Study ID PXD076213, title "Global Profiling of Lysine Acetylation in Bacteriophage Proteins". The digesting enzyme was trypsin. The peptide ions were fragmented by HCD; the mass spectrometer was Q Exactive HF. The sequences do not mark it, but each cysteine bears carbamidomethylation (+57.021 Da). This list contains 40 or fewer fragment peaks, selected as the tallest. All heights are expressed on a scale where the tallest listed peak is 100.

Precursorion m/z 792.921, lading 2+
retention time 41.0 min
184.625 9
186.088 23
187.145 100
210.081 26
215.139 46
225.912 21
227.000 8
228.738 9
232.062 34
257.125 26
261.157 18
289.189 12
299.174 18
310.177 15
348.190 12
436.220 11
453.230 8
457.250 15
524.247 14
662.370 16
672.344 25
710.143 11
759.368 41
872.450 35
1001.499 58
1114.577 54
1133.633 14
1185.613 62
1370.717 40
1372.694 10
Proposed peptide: TLGQALELSSQFYK (99%)
PTMs: none
Formula: C72H113N17O23
Matched intensity: 70%
Backbone bonds with an ion: 9 of 13
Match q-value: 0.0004
Precursor neutral mass: 1583.827 Da
Stretches of unproven order: T1-L2, G3-Q4, S10-Q11, Y13-K14
Peak identities:
* 186.088 = int. GQ
* 187.145 = a2
* 215.139 = b2
* 257.125 = int. GQA
* 299.174 = int. LGQ
* 310.177 = y2
* 457.250 = y3
* 672.344 = y5
* 759.368 = y6
* 872.450 = y7
* 1001.499 = y8
* 1114.577 = y9
* 1185.613 = y10
* 1370.717 = y12